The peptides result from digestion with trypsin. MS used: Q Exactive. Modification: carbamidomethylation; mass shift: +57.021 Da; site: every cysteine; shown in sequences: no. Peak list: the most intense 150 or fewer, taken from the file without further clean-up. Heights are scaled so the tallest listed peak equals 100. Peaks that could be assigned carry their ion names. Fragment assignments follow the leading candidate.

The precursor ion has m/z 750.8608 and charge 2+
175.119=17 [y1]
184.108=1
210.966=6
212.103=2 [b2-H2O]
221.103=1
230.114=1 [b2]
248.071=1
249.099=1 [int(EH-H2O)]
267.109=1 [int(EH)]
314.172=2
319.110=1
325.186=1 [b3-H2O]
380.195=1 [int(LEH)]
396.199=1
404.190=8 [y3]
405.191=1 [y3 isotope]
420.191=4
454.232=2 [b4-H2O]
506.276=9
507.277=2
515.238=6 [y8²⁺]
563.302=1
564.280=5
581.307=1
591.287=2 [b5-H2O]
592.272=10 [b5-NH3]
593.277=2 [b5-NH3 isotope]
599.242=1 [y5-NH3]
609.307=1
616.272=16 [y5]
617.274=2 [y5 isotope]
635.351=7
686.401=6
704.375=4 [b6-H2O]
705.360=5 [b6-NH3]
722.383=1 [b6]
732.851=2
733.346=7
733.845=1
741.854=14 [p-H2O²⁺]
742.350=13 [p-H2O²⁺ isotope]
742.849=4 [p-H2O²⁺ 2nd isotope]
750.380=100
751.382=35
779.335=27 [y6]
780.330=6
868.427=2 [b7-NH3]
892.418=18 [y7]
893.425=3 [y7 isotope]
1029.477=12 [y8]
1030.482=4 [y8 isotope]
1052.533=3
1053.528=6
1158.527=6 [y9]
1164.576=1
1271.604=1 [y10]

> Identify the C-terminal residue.
Arginine [R].

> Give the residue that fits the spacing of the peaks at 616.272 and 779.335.
Between the peaks lies a gap of 163.063, matching tyrosine (Y), for which the residue mass is 163.063.

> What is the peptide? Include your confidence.
QTLEHIYPDNDR
P(correct): 99%

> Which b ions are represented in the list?
b2 and b6.

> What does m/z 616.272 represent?
For m/z 616.272, the assignment is y5: the last 5 residues (PDNDR), charge 1+.